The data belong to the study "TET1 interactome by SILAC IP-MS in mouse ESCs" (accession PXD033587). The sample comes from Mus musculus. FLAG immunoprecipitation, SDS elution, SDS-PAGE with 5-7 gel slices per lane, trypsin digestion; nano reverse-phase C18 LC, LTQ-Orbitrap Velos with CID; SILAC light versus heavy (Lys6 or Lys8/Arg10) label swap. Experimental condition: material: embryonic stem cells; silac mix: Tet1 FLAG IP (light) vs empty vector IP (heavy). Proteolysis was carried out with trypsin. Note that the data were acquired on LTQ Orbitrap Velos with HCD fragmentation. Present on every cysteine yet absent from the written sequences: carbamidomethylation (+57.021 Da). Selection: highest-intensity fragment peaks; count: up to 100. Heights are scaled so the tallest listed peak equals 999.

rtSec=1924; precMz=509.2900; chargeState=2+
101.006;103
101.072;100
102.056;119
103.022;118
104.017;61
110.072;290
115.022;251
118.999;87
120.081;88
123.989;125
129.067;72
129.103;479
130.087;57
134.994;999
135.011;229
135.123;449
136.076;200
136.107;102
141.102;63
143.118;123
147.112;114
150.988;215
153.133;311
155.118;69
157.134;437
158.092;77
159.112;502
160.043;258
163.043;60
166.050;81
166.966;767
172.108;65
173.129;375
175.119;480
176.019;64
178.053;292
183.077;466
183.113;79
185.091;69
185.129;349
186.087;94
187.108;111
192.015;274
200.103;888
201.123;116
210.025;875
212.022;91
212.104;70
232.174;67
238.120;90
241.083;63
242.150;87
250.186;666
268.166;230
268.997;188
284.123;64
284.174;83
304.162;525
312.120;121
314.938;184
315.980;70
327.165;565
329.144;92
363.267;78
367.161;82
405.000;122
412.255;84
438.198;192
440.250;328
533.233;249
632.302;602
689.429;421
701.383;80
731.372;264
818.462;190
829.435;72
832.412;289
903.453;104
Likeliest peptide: AQEPSAAIPK[+6.0201]
Estimated probability: 98%
PTMs: a heavy SILAC label on K10
Chemical formula: C38[13C]6H74N12O15
Matched intensity: 23%
Bond coverage: 5 of 9
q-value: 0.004
Observed mass: 1016.565 Da
Order not shown by the fragments: A1-Q2, P4-A7
Matched peaks: y1 at 153.13 | y2 at 250.19 | y3 at 363.27 | y7 at 689.43 | y8 at 818.46 | b2 at 200.10 | b3 at 329.14 | y1-H2O at 135.12 | y1-NH3 at 136.11 | y2-H2O at 232.17 | b2-NH3 at 183.08 | b3-NH3 at 312.12 | a2 at 172.11 | Imm-Q at 101.07 | Imm-E at 102.06